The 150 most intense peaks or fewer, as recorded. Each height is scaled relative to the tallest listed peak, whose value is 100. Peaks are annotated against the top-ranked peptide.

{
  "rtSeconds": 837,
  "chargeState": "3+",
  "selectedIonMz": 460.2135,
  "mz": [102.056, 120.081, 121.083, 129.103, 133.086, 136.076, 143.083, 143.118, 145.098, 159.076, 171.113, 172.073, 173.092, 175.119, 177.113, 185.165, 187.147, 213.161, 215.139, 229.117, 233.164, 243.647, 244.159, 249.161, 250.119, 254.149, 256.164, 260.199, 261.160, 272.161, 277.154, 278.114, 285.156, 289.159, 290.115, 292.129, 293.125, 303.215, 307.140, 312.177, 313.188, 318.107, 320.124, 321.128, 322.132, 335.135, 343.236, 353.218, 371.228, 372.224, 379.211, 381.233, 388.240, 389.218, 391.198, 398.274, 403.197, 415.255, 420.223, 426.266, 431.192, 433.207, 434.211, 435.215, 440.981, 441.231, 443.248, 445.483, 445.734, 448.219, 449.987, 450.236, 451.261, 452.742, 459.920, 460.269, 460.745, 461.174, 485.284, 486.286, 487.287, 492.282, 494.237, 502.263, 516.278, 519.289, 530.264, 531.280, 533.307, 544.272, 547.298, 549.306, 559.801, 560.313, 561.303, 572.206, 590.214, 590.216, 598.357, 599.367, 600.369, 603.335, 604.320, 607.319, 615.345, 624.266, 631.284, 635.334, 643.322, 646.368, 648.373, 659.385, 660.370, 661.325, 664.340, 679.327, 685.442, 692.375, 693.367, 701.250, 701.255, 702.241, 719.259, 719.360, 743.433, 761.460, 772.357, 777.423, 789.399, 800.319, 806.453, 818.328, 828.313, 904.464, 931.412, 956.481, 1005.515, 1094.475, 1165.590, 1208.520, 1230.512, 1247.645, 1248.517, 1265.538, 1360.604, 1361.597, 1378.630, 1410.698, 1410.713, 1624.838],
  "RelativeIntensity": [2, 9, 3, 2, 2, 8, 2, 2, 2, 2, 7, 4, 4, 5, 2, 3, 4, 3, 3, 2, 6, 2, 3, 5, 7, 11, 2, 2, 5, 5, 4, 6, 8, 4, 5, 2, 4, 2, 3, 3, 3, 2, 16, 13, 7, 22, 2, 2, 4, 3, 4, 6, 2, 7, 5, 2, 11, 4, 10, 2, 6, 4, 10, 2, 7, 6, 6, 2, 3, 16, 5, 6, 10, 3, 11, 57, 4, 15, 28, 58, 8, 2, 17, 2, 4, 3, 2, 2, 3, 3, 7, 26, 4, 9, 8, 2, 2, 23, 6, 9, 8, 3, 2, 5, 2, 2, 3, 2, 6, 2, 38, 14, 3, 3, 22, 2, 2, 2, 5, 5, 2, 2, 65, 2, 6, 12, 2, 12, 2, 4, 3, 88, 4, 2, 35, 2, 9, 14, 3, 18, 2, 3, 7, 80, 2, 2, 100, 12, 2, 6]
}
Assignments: y1 +R 175.119, y2 +H 312.177, y4 +EC(+45.99) 590.216, y5 +E 719.259, y6 +V 818.328, y7 +I 931.412, y8 +Y 1094.475, y9 +N 1208.520, y10 +G 1265.538, b2 +IG 171.113, b3 +N 285.156, b4 +Y 448.219, b5 +I 561.303, b6 +V 660.370, y4-H2O 572.206, y5-H2O 701.250, y6-H2O 800.319, y10-NH3 1248.517, y10-H2O²⁺ 624.266, b4-NH3 431.192, b5-NH3 544.272, a2 143.118, a4 420.223, a5 533.307, precursor 1378.630, int GNY 335.135, int NYI 391.198, imm(E) 102.056, imm(Y) 136.076
Proposed peptides: {"IGNYIVEEC(+45.99)HR": "very high, 99%"}
Mods: methylthio (MMTS) blocking on C9
Formula: C58H91N17O18S2
Theoretical neutral mass: 1377.6169 Da
Precursor error: +1.3 ppm
Explained intensity: 42%
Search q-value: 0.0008
From protein: C3H1-type domain-containing protein (Tb09.211.1070, Q38E49)
Location: 887-897
Organism: Trypanosoma brucei
Measured neutral mass: 1377.619 Da
Residues the ladder does not order: E8-C9
Likely co-fragmented peptide: GTIVGMTLK, charge 2, m/z 460.27; its peaks: b2 159.076, y2 260.199, b3 272.161, b4 371.228, y4 492.282, y5 549.306, y6 648.373, y7 761.460

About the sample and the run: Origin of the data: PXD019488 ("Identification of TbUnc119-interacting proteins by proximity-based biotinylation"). Taxonomy: Trypanosoma brucei. Sample conditions: strain: procyclic form; material: cells; genotype: N-terminal BioID2 fusion of TbUnc119 (3HA-BioID2-TbUnc119), cumate-inducible; treatment: proximity biotinylation bait: TbUnc119; extract: streptavidin affinity-purified biotinylated proteins, on-bead trypsin digest. Proteins were proteolysed with trypsin. Instrument of acquisition: TripleTOF 5600.